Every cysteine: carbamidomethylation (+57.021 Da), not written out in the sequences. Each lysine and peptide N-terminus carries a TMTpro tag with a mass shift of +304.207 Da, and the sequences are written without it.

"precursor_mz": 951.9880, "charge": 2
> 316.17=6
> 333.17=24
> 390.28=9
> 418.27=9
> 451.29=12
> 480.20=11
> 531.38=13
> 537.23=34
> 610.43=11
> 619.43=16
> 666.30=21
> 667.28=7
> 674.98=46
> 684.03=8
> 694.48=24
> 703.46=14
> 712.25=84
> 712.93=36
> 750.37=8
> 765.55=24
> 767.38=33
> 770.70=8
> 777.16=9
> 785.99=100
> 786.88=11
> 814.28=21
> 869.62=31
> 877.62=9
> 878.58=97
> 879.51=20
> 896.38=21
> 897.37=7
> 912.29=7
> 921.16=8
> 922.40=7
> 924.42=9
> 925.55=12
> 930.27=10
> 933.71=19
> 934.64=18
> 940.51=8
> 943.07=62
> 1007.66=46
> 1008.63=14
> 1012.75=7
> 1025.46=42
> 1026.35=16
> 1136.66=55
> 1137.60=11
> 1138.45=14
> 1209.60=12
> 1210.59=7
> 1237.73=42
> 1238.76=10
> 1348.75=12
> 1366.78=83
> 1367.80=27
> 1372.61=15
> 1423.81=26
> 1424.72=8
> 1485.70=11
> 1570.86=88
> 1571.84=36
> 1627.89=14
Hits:
1. LLYAIEETEGFGQE: 0.99
Modifications: only the fixed ones; Calculated mass: 1901.9583 Da; Precursor mass error: +1.6 ppm; Cleavages seen: 12 of 13; Protein match: NEDD4-like E3 ubiquitin-protein ligase WWP2 (WWP2, O00308); Residues: 857-870; Order taken from the database: Q13-E14
Explained peaks: y3-NH3 = 316.17; y3 = 333.17; a1 = 390.28; b1 = 418.27; y4 = 480.20; b2 = 531.38; y5 = 537.23; y6 = 666.30; y6 isotope = 667.28; b3 = 694.48; y7-NH3 = 750.37; b4 = 765.55; y7 = 767.38; b5 = 878.58; b5 isotope = 879.51; y8 = 896.38; y8 isotope = 897.37; p-H2O++ = 943.07; b6 = 1007.66; b6 isotope = 1008.63; y9 = 1025.46; y9 isotope = 1026.35; b7 = 1136.66; b7 isotope = 1137.60; y10 = 1138.45; y11 = 1209.60; y11 isotope = 1210.59; b8 = 1237.73; b8 isotope = 1238.76; b9-H2O = 1348.75; b9 = 1366.78; b9 isotope = 1367.80; y12 = 1372.61; b10 = 1423.81; b10 isotope = 1424.72; y13 = 1485.70; b11 = 1570.86; b11 isotope = 1571.84; b12 = 1627.89

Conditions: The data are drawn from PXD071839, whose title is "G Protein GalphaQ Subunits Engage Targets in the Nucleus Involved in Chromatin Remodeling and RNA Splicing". Sample source (organism): Homo sapiens. Protease used: trypsin. Acquired on Orbitrap Fusion with CID. MS2 resolution: low (0.5 m/z tolerance).